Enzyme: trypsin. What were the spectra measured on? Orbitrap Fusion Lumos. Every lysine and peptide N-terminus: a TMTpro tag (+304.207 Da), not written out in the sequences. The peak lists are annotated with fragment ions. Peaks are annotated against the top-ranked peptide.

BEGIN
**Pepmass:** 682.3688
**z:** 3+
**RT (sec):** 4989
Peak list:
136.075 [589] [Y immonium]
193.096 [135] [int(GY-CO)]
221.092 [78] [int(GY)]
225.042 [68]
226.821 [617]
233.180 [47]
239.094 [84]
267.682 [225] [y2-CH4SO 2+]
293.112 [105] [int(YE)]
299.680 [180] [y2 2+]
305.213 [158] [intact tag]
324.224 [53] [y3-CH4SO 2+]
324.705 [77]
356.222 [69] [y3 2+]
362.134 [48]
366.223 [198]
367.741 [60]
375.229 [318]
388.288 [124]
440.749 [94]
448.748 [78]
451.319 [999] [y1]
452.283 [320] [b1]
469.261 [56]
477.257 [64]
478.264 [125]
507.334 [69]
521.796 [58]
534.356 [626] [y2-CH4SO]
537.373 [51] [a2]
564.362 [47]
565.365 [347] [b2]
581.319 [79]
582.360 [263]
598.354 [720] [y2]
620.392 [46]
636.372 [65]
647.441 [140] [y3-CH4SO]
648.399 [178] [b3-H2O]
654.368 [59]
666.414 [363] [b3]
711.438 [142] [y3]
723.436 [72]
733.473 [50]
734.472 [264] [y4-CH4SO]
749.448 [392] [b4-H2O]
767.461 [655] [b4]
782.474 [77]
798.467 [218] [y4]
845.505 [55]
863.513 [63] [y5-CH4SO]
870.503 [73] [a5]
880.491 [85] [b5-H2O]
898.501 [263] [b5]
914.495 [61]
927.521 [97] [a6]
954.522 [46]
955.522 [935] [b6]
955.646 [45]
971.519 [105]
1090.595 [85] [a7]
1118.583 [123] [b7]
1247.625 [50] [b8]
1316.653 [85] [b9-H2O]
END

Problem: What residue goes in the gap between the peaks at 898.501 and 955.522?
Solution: Gap of 57.021 observed, consistent with residue mass 57.021 for glycine (G).

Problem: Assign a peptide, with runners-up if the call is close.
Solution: FLTTMGYESLM(+15.99)K (99%)

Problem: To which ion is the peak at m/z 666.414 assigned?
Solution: At m/z 666.414 the ion is b3, which denotes the first 3 residues (FLT), charge 1+.

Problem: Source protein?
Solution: Porin (Bd0425, Q6MQN6), residues 121 to 132.